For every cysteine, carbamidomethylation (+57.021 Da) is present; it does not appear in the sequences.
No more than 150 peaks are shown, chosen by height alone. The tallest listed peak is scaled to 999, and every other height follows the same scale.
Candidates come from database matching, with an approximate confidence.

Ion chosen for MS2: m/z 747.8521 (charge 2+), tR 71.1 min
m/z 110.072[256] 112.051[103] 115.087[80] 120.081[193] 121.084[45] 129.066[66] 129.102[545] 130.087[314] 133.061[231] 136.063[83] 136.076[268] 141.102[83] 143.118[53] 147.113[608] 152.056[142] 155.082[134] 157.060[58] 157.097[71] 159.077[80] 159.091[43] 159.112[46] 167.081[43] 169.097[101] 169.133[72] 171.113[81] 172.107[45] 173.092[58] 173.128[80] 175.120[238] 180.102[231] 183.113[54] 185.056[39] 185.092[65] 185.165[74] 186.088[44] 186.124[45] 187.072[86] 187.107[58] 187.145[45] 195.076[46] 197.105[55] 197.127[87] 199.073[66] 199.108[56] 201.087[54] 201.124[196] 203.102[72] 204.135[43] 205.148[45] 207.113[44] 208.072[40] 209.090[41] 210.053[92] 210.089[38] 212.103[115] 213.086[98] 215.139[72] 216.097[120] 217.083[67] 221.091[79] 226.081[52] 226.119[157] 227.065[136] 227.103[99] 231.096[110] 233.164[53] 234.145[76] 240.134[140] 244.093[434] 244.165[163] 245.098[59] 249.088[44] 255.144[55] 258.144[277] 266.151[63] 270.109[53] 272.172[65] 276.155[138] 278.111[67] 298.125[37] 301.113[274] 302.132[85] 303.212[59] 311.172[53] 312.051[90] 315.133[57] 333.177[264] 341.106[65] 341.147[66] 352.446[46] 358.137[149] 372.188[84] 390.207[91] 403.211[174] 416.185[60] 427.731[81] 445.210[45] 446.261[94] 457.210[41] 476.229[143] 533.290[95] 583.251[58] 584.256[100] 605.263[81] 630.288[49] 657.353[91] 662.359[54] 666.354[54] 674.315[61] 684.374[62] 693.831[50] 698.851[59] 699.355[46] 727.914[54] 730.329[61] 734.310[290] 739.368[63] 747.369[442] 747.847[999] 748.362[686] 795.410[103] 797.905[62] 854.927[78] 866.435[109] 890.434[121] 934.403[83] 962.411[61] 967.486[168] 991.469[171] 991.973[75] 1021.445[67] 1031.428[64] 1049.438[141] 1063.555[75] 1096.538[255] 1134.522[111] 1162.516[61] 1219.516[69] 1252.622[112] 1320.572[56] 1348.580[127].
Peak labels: 120.08: imm. F, 121.08: imm. F iso1, 129.10: y1-H2O, 130.09: y1-NH3, 147.11: y1, 197.11: b2-NH3, 258.14: y2-H2O, 276.16: y2, 333.18: y3, 372.19: y7-H2O²⁺, 416.19: b7²⁺, 446.26: y4, 476.23: b4, 533.29: y5, 605.26: b5, 734.31: b6, 747.85: p²⁺, 890.43: y8, 934.40: a8, 962.41: b8, 1021.45: a9, 1031.43: b9-H2O, 1049.44: b9, 1134.52: a10, 1162.52: b10, 1348.58: b12
Suggested sequence: GRFDEEPMSLGEK
ID confidence: 0.99
PTMs: none | Chemical formula: C63H99N17O23S | Error: +5.1 ppm | Bonds covered: 9 of 12 | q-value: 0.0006 | Source protein: LDL receptor repeat-containing protein egg-2 (egg-2, Q21629) | Position in protein: 11-23 | Species: Caenorhabditis elegans | Residues whose order the peaks leave open: G1-D4

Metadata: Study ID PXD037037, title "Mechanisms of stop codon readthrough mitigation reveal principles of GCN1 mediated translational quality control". Species in the dataset: Caenorhabditis elegans and Homo sapiens. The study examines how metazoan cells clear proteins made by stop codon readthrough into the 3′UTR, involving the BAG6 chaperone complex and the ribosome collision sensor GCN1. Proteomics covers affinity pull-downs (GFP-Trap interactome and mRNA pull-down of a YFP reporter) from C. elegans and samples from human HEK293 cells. Proteins were subjected to digestion with trypsin. Fragmentation was carried out by HCD, with Q Exactive HF as the instrument.